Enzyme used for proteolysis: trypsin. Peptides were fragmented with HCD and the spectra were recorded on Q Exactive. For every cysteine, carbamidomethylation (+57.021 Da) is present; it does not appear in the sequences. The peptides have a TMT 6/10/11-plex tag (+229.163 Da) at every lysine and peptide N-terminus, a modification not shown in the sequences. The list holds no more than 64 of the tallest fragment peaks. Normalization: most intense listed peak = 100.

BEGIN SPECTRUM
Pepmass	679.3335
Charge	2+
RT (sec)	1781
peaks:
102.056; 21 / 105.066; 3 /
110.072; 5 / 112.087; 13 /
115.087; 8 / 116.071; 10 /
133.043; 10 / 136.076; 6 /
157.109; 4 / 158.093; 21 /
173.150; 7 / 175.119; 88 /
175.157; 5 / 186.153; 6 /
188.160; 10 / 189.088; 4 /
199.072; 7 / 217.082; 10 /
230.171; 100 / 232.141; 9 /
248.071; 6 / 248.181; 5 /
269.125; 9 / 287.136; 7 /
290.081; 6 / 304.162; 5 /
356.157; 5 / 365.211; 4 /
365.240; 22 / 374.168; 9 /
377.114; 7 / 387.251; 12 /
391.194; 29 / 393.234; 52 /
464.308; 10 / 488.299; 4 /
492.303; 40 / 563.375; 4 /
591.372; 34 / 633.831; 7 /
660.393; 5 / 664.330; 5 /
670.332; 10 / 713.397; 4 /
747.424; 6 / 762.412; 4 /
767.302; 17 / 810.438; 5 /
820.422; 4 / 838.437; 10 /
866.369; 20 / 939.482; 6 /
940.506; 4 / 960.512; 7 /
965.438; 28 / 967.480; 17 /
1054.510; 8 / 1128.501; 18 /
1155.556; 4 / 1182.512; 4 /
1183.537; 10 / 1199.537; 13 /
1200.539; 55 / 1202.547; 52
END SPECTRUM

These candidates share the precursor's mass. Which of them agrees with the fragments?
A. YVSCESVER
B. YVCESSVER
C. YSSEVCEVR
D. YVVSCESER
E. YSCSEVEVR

D
b and y ions matched to peaks: 8 for A, 8 for B, 4 for C, 12 for D and 4 for E.

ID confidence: 99%
Interpreted peaks:
175.119,y1
304.162,y2
391.194,y3
767.302,y6
866.369,y7
965.438,y8
393.234,b1
492.303,b2
591.372,b3
838.437,b5
967.480,b6
1054.510,b7
157.109,y1-H2O
158.093,y1-NH3
287.136,y2-NH3
374.168,y3-NH3
660.393,b4-H2O
820.422,b5-H2O
365.240,a1
464.308,a2
563.375,a3
810.438,a5
939.482,a6
670.332,parent-H2O(2+)
189.088,int(ES-CO)
199.072,int(ES-H2O)
217.082,int(ES)
248.071,int(SC)
290.081,int(CE)
377.114,int(SCE)
102.056,imm E
112.087,imm R-NH3
133.043,imm C(cam)
136.076,imm Y
230.171,cleaved tag